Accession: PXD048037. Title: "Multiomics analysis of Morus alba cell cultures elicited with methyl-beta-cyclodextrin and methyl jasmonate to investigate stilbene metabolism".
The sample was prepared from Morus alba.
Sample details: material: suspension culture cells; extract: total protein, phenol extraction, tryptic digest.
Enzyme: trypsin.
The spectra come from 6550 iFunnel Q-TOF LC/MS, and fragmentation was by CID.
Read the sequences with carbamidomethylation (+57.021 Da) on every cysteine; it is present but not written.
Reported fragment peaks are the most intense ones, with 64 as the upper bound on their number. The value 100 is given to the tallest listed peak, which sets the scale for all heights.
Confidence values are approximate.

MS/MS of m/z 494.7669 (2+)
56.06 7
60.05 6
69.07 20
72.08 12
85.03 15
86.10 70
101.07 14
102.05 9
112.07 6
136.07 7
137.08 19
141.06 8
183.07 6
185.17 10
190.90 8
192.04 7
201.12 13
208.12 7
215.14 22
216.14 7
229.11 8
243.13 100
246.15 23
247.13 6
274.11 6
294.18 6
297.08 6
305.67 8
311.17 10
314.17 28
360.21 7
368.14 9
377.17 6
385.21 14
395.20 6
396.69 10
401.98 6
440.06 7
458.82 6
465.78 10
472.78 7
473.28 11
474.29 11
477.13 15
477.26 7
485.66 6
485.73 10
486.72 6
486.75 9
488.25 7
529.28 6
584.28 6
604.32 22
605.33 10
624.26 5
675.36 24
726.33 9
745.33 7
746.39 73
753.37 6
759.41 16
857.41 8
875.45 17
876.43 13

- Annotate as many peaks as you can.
  246.15 (y2 +AR), 473.28 (y4 +IN), 604.32 (y5 +M), 675.36 (y6 +A), 746.39 (y7 +A), 875.45 (y8 +E), 243.13 (b2 +IE), 314.17 (b3 +A), 385.21 (b4 +A), 215.14 (a2), 86.10 (imm. L/I), 102.05 (imm. E)

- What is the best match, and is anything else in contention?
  {"IEAAMINAR": 0.99}

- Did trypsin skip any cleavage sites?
  None were missed.

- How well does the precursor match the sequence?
  The deviation from the calculated m/z of 494.7659 is +2.1 ppm.

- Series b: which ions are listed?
  b2, b3 and b4.